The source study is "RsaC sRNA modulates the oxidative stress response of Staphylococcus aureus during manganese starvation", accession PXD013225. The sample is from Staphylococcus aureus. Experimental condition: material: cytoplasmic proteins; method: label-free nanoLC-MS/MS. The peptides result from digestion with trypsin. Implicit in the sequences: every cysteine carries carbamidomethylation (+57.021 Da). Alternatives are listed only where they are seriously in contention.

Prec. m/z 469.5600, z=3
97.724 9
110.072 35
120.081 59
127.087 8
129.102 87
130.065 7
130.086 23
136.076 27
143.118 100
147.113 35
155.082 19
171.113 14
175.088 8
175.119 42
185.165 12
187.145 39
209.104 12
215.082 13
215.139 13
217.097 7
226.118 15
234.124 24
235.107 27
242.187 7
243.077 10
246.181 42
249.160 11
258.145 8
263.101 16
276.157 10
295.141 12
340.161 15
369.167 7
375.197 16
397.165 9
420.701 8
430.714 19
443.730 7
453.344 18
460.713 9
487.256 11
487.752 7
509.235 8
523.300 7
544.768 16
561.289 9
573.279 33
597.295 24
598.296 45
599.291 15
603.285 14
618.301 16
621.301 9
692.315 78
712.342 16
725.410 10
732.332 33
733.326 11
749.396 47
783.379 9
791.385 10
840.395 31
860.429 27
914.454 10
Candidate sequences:
- NFGMAHPEGYRK, secure
Modifications: none | Monoisotopic mass: 1405.6561 Da | Precursor error: +1.5 ppm | Matched intensity: 33% | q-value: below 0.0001 | Protein: Acetyl-coenzyme A carboxylase carboxyl transferase subunit alpha (accA, Q99TG3) | Position in protein: 124-135 | Species: Staphylococcus aureus | Measured neutral mass: 1405.658 Da | Residues the ladder does not order: N1-F2, M4-A5, P7-E8, G9-R11
Peak identities: 129.102 = y1-H2O | 120.081 = immonium F | 749.396 = y6 | 147.113 = y1 | 110.072 = immonium H | 573.279 = y10^2+ | 136.076 = immonium Y | 234.124 = a2 | 130.086 = y1-NH3 | 375.197 = y6^2+ | 544.768 = y9^2+ | 603.285 = internal-PEGYR | 397.165 = internal-GMAH | 369.167 = b7-H2O^2+ | 523.300 = y4 | 443.730 = y7^2+